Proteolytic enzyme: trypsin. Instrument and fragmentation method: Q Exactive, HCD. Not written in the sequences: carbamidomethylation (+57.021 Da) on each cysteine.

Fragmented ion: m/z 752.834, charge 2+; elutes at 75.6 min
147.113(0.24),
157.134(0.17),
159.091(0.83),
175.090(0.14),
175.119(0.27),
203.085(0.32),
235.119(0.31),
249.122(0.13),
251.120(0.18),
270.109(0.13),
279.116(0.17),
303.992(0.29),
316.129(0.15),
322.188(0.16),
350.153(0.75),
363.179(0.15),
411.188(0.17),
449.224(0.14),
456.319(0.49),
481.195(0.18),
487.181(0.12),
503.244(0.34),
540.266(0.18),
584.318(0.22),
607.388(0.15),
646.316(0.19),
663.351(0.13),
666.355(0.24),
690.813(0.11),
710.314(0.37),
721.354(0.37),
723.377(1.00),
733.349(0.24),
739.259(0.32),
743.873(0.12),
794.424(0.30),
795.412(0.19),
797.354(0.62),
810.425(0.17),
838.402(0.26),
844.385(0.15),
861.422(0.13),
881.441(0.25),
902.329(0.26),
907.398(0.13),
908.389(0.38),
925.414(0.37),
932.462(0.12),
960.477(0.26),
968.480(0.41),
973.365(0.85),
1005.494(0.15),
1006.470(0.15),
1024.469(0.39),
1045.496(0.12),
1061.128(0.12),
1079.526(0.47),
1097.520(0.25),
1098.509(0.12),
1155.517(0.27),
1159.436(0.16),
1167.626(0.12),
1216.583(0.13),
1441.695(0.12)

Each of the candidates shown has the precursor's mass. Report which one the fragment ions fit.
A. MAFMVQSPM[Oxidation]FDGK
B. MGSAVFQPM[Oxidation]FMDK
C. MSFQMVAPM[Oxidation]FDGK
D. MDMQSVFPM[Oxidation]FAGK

Option A.

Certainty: firm
Ion assignments: y1+ = 147.113; a2+ = 175.090; b2+ = 203.085; b3+ = 350.153; internal-AFMV = 449.224; b4+ = 481.195; y6-CH4SO+ = 646.316; y6+ = 710.314; y7-CH4SO+ = 733.349; y7+ = 797.354; y8-H2O+ = 907.398; y8-NH3+ = 908.389; y8+ = 925.414; y9-CH4SO+ = 960.477; y9-H2O+ = 1006.470; y9+ = 1024.469; y10+ = 1155.517